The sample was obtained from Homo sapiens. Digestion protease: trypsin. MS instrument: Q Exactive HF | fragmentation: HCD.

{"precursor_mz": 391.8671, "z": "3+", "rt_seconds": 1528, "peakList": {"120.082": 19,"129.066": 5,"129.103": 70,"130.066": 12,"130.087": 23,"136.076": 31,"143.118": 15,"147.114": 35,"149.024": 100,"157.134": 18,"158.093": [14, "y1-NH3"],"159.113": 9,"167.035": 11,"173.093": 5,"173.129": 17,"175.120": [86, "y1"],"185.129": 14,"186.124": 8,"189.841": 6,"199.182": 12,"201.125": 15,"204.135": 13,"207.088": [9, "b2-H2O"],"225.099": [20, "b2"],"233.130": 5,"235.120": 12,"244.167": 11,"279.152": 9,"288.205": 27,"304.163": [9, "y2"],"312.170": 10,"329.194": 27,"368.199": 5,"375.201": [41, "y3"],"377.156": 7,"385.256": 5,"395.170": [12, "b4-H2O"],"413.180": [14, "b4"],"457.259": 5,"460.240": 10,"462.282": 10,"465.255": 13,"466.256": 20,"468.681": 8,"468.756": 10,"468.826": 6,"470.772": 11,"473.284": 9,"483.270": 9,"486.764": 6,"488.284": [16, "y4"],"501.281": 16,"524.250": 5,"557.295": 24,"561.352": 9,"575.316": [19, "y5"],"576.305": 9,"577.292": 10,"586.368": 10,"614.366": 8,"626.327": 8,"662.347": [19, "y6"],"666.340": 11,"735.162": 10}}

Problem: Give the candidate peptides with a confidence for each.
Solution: HSTSVSSLAER
Confidence: secure

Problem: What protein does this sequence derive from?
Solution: Anaphase-promoting complex subunit 1 (ANAPC1, Q9H1A4), residues 919 to 929.

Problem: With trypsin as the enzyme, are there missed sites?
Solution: No missed cleavages.